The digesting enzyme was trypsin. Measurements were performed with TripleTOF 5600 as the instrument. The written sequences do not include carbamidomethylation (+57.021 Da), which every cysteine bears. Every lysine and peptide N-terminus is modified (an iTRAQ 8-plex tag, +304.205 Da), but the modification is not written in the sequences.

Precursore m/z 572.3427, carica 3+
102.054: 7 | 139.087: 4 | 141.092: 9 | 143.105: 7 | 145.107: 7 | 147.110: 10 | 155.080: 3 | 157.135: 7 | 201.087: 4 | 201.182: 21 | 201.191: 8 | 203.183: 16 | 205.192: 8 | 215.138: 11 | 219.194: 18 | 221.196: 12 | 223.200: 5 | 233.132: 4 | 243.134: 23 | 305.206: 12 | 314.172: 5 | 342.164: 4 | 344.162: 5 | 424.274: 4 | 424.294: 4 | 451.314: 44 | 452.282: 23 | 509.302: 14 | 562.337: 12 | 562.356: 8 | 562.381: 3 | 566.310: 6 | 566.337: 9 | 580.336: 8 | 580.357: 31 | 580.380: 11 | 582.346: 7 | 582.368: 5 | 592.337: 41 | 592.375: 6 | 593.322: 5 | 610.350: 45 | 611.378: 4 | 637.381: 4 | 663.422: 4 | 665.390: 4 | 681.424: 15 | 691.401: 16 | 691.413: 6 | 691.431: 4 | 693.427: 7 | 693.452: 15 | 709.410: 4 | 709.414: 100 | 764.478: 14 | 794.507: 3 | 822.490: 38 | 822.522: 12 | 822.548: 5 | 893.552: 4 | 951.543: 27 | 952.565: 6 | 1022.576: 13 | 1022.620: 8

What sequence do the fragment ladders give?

The precursor at m/z 572.3427, charge 3+, has a neutral mass of 1714.006 Da.

y series, C-terminal residue first, counted from water plus a proton (19.018):
y1 451.314: +432.296 = K(+304.21)
y2 580.357: +129.043 = E
y3 693.452: +113.095 = L/I
y4 764.478: +71.026 = A
Delta mass, final y ion to intact peptide (MH+): 950.54 = a gap that this step does not resolve

b series, N-terminal residue first, counted from a proton (1.007):
b1 452.282: +451.275 = F with the terminal +304.21
b2 509.302: +57.020 = G
b3 610.350: +101.048 = T
b4 709.414: +99.064 = V
b5 822.490: +113.076 = L/I
b6 951.543: +129.053 = E
b7 1022.576: +71.033 = A
MH+ less water exceeds the last b ion by 674.43, corresponding to a gap that this step does not resolve

Sequence matched: FGTVLEALEK (theoretical mass 1714.013 Da). Telling L from I takes more than these masses.

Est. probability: 99%
Ion assignments: {"y1": 451.314, "y2": 580.357, "y3": 693.452, "y4": 764.478, "b1": 452.282, "b2": 509.302, "b3": 610.350, "b4": 709.414, "b5": 822.490, "b6": 951.543, "b7": 1022.576, "y2-H2O": 562.356, "b3-H2O": 592.337, "b4-H2O": 691.413, "a1": 424.294, "a3": 582.346, "a4": 681.424, "a5": 794.507, "prec-H2O 3+": 566.337, "internal-EA": 201.087, "internal-LE-CO": 215.138, "internal-LE": 243.134, "internal-LEA": 314.172, "imm(E)": 102.054}